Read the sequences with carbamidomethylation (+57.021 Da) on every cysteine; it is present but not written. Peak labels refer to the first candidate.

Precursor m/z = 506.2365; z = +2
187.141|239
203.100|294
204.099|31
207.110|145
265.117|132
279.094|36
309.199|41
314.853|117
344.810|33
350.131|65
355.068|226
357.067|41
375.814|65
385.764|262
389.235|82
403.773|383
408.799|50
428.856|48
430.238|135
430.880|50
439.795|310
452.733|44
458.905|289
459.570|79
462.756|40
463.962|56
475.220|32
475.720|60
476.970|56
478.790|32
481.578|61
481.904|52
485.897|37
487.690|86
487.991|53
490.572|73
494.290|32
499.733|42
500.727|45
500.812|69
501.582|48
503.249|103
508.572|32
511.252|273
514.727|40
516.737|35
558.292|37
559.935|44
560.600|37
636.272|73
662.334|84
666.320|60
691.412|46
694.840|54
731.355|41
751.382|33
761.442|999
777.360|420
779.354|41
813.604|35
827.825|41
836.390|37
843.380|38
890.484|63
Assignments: 430.238 (y4); 662.334 (y6 +MT); 777.360 (y7 +D); 350.131 (b3 +AYD); 207.110 (a2)
Match: AYDMTPGTR (90%)
Elemental formula: C42H66N12O15S
Monoisotopic mass: 1010.4491 Da
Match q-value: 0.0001
Taxon: Cuniculiplasma divulgatum
Observed mass: 1010.458 Da
Order not fixed by the main ion series: A1-Y2, M4-T5, P6-R9

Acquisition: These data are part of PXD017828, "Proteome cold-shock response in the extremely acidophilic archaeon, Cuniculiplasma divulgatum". The sample was taken from Cuniculiplasma divulgatum. Experimental condition: strain: S5 (JCM 30642T); material: cells; medium: modified DSMZ medium 88. Digestion protease: trypsin.